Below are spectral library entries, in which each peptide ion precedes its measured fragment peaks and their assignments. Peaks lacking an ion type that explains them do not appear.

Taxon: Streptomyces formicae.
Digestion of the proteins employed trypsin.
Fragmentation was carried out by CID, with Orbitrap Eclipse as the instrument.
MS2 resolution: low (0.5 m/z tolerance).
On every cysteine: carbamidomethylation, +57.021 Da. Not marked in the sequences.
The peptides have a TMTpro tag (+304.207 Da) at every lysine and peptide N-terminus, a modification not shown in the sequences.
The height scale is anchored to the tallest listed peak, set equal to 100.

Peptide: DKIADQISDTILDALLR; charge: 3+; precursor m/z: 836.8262
420.3	9	b1
472.4	33	y4
473.3	6	y4 isotope
483.3	9	b3^2+
519.0	13	b4^2+
576.5	100	b5^2+
587.3	7	y5
640.6	42	b6^2+
696.9	37	b7^2+
700.5	12	y6
740.5	10	b8^2+
798.0	32	b9^2+
813.7	9	y7
848.5	6	b10^2+
905.0	8	b11^2+
914.6	27	y8
915.6	9	y8 isotope
961.5	7	b12^2+
1019.1	41	b13^2+
1029.7	10	y9
1045.1	16	y16^2+
1054.6	11	b14^2+
1111.1	5	b15^2+
1116.6	38	y10
1117.6	16	y10 isotope
1167.7	7	b16^2+
1229.8	11	y11
1340.8	12	y12-17
1341.8	5	y12-17 isotope
1357.8	37	y12
1358.8	18	y12 isotope
1472.8	6	y13
1543.8	5	y14
Probability: 99%

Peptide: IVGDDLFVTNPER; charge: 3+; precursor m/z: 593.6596
358.1	10	y6^2+
401.2	44	y3
422.8	5	y7-18^2+
431.7	21	y7^2+
459.3	39	b6^2+
515.3	39	y4
516.3	7	y4 isotope
532.9	97	b7^2+
582.3	100	b8^2+
603.3	4	y10^2+
616.3	81	y5
617.3	16	y5 isotope
632.9	40	b9^2+
689.9	4	b10^2+
715.4	51	y6
716.4	14	y6 isotope
804.5	27	b5
862.5	24	y7
863.4	8	y7 isotope
917.5	51	b6
918.5	17	b6 isotope
1064.6	18	b7
1065.6	6	b7 isotope
Probability: 99%

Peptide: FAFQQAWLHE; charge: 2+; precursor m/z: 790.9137
285.2	22	y2
398.3	12	y3
452.4	11	b1
584.3	10	y4
655.4	8	y5
670.4	11	b3
717.5	78	b9^2+
781.9	24	p-18^2+
798.5	9	b4
926.5	16	b5
997.6	49	b6
1129.5	10	y9
1183.6	46	b7
1296.8	100	b8
1297.7	14	b8 isotope
Probability: 99%